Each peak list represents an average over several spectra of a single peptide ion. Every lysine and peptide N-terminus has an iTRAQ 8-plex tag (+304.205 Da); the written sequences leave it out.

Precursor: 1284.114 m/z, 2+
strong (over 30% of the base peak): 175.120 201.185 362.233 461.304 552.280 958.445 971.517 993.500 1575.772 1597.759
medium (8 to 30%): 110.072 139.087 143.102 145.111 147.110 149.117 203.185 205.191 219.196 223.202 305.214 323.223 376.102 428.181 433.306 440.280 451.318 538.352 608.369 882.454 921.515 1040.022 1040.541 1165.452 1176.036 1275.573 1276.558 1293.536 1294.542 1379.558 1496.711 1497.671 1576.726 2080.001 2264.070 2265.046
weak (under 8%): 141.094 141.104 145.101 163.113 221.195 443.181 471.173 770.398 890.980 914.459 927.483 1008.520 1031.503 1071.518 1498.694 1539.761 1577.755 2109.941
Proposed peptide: C(pyrocam)MTIPSDQLYLPGHDYVDR
P(correct): 0.60
Other possibilities: other (confidence 0.40)
Assignments: 175.120 is y1, 958.445 is y8, 552.280 is y4, 110.072 is H immonium, 305.214 is intact tag, 1496.711 is b10, 1071.518 is y9

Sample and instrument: The analysed material came from Escherichia coli. Peptide fragmentation: HCD.